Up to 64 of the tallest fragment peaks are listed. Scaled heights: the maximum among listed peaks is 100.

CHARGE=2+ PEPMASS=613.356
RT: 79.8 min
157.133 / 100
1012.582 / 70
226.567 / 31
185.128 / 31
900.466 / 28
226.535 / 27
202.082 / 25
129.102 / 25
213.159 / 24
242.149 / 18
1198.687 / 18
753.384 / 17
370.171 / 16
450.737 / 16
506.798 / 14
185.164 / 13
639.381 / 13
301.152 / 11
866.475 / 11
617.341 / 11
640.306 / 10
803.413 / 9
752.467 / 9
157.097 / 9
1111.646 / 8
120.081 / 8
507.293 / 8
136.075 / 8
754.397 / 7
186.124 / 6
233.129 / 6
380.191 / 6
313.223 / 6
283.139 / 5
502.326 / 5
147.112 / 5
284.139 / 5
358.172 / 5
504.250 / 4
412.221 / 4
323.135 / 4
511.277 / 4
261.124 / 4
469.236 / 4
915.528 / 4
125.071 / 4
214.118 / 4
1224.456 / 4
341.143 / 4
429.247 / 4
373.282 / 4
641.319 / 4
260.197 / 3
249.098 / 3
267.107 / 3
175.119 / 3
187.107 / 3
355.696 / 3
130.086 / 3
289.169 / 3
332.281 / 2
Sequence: VLLPWLNSQR - 90%
Modifications: none | Monoisotopic mass: 1224.6979 Da | Share of listed intensity explained: 15% | From protein: Isoleucine--tRNA ligase, cytoplasmic (FOMPIDRAFT_38640, S8DYD4) | Residues: 658-667 | Measured neutral mass: 1224.697 Da | Stretches of unproven order: V1-L2, N7-Q9
Fragment ions: 900.466 [y7+], 213.159 [b2+], 450.737 [y7++], 185.164 [a2+], 617.341 [y5+], 803.413 [y6+], 504.250 [y4+], 175.119 [y1+]

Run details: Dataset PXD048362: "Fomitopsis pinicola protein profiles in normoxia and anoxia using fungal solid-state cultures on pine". Species sampled: Fomitopsis pinicola. Enzyme used for proteolysis: trypsin. The experiment used Orbitrap Exploris 480 as its mass spectrometer.